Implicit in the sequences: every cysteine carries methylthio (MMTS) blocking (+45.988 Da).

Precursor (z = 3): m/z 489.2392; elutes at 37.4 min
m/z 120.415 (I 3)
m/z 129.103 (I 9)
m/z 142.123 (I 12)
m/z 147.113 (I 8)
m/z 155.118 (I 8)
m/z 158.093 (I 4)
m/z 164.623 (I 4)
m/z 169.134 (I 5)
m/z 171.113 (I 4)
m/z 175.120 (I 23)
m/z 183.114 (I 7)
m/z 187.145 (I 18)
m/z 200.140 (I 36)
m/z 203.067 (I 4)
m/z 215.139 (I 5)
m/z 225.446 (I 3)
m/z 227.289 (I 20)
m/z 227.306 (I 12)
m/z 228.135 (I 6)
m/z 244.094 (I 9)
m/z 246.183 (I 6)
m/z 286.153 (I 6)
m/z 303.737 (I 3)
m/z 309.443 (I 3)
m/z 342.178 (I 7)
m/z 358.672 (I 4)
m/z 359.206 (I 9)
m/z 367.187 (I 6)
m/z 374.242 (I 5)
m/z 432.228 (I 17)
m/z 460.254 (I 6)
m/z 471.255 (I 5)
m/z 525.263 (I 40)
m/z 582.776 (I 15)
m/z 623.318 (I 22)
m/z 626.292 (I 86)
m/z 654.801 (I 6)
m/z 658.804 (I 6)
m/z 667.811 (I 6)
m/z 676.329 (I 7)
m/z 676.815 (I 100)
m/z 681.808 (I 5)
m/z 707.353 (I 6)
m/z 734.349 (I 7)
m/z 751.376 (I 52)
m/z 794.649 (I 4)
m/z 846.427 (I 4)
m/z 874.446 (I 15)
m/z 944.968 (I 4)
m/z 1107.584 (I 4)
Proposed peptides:
  ITSDADREFQQR (confidence 99%)
Monoisotopic mass: 1464.6957 Da; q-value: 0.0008; Neutral mass: 1464.696 Da; Order taken from the database: A5-D6, E8-Q11
Interpreted peaks: 676.82: y11^2, 626.29: y10^2, 525.26: y8^2, 175.12: y1, 187.15: a2, 432.23: y6^2, 582.78: y9^2, 707.35: y5, 286.15: y2-NH3, 667.81: y11-H2O^2, 215.14: b2, 158.09: y1-NH3, 203.07: internal SD, 846.43: y6-NH3

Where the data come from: Sampled organism(s): Arabidopsis thaliana. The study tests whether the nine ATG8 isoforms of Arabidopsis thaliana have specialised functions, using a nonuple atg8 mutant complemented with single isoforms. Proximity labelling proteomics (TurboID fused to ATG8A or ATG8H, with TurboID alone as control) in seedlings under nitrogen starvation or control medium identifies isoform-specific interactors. Recorded for this sample: strain: Col-0; material: seedlings, 7-day-old; extract: streptavidin pull-down of biotinylated proteins, on-bead trypsin digest. The digestion used trypsin. Mass spectrometer: Orbitrap Exploris 480. Fragmentation method: HCD.